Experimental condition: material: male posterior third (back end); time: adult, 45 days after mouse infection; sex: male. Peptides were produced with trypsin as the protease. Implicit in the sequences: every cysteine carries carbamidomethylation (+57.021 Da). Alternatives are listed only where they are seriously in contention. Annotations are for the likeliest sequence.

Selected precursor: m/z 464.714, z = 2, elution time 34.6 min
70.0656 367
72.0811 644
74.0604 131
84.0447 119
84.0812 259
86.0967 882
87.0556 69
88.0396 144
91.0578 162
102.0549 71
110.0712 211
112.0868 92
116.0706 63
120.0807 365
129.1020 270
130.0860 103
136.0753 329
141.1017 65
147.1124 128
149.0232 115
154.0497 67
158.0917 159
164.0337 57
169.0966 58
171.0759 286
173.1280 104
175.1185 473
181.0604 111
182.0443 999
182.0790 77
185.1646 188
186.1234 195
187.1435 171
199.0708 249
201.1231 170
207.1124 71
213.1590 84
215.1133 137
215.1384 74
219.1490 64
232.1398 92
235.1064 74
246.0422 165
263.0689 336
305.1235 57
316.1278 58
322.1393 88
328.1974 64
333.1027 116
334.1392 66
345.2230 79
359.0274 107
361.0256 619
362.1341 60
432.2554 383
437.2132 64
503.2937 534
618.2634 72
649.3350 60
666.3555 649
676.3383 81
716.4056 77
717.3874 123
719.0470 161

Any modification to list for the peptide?
Yes. What should be reported: oxidation on M2.

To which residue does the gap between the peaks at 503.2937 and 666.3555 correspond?
They sit 163.0618 apart, and that matches tyrosine (Y) (residue mass 163.0633).

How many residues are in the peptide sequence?
8 residues in total.

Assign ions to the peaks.
imm(L/I) (86.0967) | a1 (88.0396) | imm(R-NH3) (112.0868) | imm(Y) (136.0753) | y1-NH3 (158.0917) | y1 (175.1185) | b2-CH4SO (199.0708) | y2-NH3 (215.1133) | y2 (232.1398) | b2 (263.0689) | int(YAS) (322.1393) | y3-NH3 (328.1974) | y3 (345.2230) | b3-CH4SO (362.1341) | y4 (432.2554) | y5 (503.2937) | y6-NH3 (649.3350) | y6 (666.3555)

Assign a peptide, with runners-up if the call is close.
DM[+15.9949]YASLGR (confidence 0.99)

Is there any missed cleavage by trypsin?
None were missed.